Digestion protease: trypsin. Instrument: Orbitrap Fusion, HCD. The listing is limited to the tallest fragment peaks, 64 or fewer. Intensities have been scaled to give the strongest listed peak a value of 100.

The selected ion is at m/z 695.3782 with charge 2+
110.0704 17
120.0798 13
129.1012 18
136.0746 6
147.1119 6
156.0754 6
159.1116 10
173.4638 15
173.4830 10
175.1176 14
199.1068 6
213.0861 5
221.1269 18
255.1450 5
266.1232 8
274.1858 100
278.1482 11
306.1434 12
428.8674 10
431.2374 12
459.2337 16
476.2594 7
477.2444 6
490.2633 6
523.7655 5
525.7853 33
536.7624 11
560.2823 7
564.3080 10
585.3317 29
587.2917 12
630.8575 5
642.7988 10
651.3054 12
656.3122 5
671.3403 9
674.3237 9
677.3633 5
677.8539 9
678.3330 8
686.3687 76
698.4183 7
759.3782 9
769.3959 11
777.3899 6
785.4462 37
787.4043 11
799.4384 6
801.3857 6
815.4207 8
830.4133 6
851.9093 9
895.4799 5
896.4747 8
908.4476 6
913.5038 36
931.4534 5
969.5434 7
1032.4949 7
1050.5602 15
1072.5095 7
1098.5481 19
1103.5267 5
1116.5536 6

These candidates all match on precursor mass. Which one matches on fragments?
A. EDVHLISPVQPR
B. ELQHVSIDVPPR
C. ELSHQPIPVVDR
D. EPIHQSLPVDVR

Answer D: EPIHQSLPVDVR. b and y ions with a match: 2 for A, 2 for B, 4 for C and 11 for D.

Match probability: 0.99
Labelled peaks: y1 175.1176, y2 274.1858, y5 585.3317, y6 698.4183, y7 785.4462, y8 913.5038, y9 1050.5602, y9++ 525.7853, y11++ 630.8575, b4 477.2444, b10 1116.5536, y8-NH3 896.4747, b4-H2O 459.2337, b5-H2O 587.2917, b6-H2O 674.3237, b7-H2O 787.4043, b10-H2O 1098.5481, a2 199.1068, precursor-H2O++ 686.3687, int HQ 266.1232, int PIHQ 476.2594, H immonium 110.0704